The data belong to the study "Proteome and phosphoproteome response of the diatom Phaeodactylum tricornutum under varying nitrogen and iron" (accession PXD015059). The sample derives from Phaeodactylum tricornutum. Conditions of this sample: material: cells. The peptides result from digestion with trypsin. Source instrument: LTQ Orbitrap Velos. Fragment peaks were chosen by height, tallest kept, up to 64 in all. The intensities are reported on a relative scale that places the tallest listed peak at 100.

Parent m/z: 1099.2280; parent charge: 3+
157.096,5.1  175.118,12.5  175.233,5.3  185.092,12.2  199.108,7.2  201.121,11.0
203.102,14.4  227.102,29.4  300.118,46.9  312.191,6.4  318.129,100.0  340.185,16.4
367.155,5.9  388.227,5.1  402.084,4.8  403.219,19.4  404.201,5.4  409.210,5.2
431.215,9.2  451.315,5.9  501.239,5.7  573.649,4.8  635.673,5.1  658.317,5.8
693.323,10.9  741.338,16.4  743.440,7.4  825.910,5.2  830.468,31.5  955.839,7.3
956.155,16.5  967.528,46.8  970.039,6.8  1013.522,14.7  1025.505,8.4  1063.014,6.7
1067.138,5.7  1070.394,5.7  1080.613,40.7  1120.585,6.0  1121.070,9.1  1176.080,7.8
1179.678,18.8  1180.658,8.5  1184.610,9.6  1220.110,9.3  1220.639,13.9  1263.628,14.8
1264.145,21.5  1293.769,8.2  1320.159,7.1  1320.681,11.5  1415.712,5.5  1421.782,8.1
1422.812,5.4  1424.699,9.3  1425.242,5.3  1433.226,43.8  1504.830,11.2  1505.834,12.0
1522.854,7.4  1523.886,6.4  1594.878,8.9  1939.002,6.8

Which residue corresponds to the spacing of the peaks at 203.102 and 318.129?
The distance between the peaks is 115.027, which fits the residue mass of aspartate (D), 115.027.

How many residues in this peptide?
30 residues.

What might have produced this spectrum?
  TTDIPELSAQDVSSEEATELVIHSLLENVR 0.99

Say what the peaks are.
y1 (175.12), b2-H2O (185.09), int PE-CO (199.11), int LS (201.12), b2 (203.10), int PE (227.10), b3-H2O (300.12), b3 (318.13), int IPE (340.19), y3 (388.23), a4 (403.22), b4 (431.22), y6 (743.44), y7 (830.47), y8 (967.53), y18++ (1013.52), y9 (1080.61), y20++ (1120.59), y21-NH3++ (1176.08), y10 (1179.68), y21++ (1184.61), y22++ (1220.11), y23++ (1263.63), y24++ (1320.16), y26-NH3++ (1424.70), y26++ (1433.23), y13-H2O (1504.83), y13-NH3 (1505.83), y13 (1522.85), y17 (1939.00)

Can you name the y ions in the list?
y1, y3, y6, y7, y8, y9, y10, y13, y17, y18, y20, y21, y22, y23, y24 and y26.

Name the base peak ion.
The peak at m/z 318.129 comes from b3, that is, the first 3 residues (TTD), charge 1+.

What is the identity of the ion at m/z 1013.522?
Peak at m/z 1013.522, assigned y18++: the last 18 residues (SSEEATELVIHSLLENVR), charge 2+.